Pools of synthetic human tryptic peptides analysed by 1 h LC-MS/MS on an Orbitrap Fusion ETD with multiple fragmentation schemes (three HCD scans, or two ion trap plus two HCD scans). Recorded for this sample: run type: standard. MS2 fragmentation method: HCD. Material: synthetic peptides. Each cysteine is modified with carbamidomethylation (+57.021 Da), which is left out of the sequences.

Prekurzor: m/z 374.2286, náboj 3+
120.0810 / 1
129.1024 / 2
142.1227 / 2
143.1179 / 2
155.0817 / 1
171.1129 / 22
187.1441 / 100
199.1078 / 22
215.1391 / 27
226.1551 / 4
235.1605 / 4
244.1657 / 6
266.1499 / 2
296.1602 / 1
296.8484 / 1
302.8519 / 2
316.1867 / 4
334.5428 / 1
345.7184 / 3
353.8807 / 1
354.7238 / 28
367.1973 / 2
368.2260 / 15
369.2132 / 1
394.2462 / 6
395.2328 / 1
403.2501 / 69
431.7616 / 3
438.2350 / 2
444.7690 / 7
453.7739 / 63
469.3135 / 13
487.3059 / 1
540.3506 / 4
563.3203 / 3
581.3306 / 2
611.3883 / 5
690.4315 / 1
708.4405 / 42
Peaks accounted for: 129.1024 [y1-H2O], 171.1129 [int(TP-CO)], 187.1441 [a2], 199.1078 [int(TP)], 215.1391 [b2], 226.1551 [y2-H2O], 235.1605 [y4²⁺], 244.1657 [y2], 266.1499 [int(PPA)], 296.1602 [int(TPP)], 302.8519 [y9³⁺], 316.1867 [b3], 354.7238 [y7²⁺], 367.1973 [int(TPPA)], 368.2260 [precursor-H2O³⁺], 394.2462 [int(APKP)], 395.2328 [b4-H2O], 403.2501 [y8²⁺], 444.7690 [y9-H2O²⁺], 453.7739 [y9²⁺], 469.3135 [y4], 540.3506 [y5], 563.3203 [b6-H2O], 581.3306 [b6], 611.3883 [y6], 708.4405 [y7]
Proposed peptide: TITPPAAPKPK, probability 99%
Elemental formula: C52H89N13O14
Calculated monoisotopic mass: 1119.6652 Da
Error: -1.1 ppm
Explained intensity: 96%